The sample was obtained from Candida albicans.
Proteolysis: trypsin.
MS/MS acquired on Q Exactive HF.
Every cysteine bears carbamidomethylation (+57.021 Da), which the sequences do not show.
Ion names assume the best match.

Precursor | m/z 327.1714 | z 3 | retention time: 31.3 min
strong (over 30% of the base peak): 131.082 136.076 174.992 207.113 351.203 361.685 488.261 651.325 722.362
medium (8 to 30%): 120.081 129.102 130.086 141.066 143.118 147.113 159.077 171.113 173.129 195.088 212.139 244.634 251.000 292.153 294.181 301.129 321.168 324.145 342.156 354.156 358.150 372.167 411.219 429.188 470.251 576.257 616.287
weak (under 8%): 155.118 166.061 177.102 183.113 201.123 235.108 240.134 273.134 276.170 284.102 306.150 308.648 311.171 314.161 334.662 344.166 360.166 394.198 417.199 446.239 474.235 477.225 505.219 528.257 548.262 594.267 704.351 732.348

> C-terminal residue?
Lysine (K).

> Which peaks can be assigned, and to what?
imm(F) = 120.081, y1-H2O = 129.102, y1-NH3 = 130.086, a2 = 131.082, imm(Y) = 136.076, b2-H2O = 141.066, int(VA-CO) = 143.118, y1 = 147.113, b2 = 159.077, int(VA) = 171.113, int(TV-CO) = 173.129, int(TV-H2O) = 183.113, int(HG) = 195.088, int(TV) = 201.123, int(AY-CO) = 207.113, int(AY) = 235.108, b3-H2O = 240.134, y4++ = 244.634, int(YH-CO) = 273.134, y2-H2O = 276.170, y2 = 294.181, int(YH) = 301.129, b6-H2O++ = 306.150, b4-H2O = 311.171, prec-H2O+++ = 321.168, b7-H2O++ = 334.662, int(HGF) = 342.156, y3 = 351.203, int(YHG) = 358.150, y6++ = 361.685, int(AYH) = 372.167, y7++ = 411.219, b8++ = 417.199, int(AYHG) = 429.188, y4-H2O = 470.251, b5-H2O = 474.235, y4 = 488.261, int(YHGF) = 505.219, y5 = 651.325, y6 = 722.362

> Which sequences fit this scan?
GTVAYHGFK (99%)

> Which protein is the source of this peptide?
Probable circularly permuted 1,3-beta-glucanase TOS1 (TOS1, A0A1D8PJA8), residues 311 to 319.

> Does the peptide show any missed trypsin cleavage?
Missed cleavages: none.

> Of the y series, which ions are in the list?
y1, y2, y3, y4, y5, y6 and y7.

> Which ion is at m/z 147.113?
At m/z 147.113: y1, corresponding to the last residue (K), charge 1+.